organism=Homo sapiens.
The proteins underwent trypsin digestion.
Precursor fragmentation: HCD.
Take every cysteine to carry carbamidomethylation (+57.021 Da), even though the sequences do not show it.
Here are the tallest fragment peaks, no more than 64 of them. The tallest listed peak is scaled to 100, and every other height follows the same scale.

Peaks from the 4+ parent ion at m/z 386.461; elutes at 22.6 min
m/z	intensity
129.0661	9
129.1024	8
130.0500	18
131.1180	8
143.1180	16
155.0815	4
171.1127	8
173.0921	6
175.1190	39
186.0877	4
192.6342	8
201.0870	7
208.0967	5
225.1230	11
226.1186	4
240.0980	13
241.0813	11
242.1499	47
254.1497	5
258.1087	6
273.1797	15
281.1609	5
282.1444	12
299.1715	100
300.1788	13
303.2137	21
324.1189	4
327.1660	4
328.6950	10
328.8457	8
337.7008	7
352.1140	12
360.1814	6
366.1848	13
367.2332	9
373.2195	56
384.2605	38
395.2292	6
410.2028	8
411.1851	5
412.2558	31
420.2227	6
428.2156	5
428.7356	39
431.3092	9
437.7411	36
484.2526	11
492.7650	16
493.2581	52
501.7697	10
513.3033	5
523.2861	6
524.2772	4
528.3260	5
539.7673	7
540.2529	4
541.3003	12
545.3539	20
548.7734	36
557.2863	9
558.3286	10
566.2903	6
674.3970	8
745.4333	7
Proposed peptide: LQGLEQEAENKKR (confidence 99%)
PTMs: none; Molecular formula: C64H111N21O23; Calculated mass: 1541.8162 Da; Share of listed intensity explained: 75%; Protein match: Cingulin (CGN, Q9P2M7); Neutral mass: 1541.815 Da
Annotated peaks:
m/z 143.1180: internal GL-CO
m/z 171.1127: internal GL
m/z 173.0921: internal EA-CO
m/z 175.1190: y1
m/z 186.0877: internal QG
m/z 201.0870: internal EA
m/z 225.1230: b2-NH3
m/z 240.0980: internal EQ-H2O
m/z 242.1499: b2
m/z 258.1087: internal EQ
m/z 273.1797: y4++
m/z 281.1609: b3-H2O
m/z 282.1444: b3-NH3
m/z 299.1715: b3
m/z 303.2137: y2
m/z 328.6950: y5-H2O++
m/z 337.7008: y5++
m/z 373.2195: y6++
m/z 384.2605: a4
m/z 395.2292: b4-NH3
m/z 412.2558: b4
m/z 428.2156: internal QGLE
m/z 428.7356: y7-H2O++
m/z 431.3092: y3
m/z 437.7411: y7++
m/z 492.7650: y8-H2O++
m/z 493.2581: y8-NH3++
m/z 501.7697: y8++
m/z 513.3033: a5
m/z 523.2861: b5-H2O
m/z 524.2772: b5-NH3
m/z 528.3260: y4-NH3
m/z 541.3003: b5
m/z 545.3539: y4
m/z 557.2863: y9-H2O++
m/z 566.2903: y9++
m/z 674.3970: y5
m/z 745.4333: y6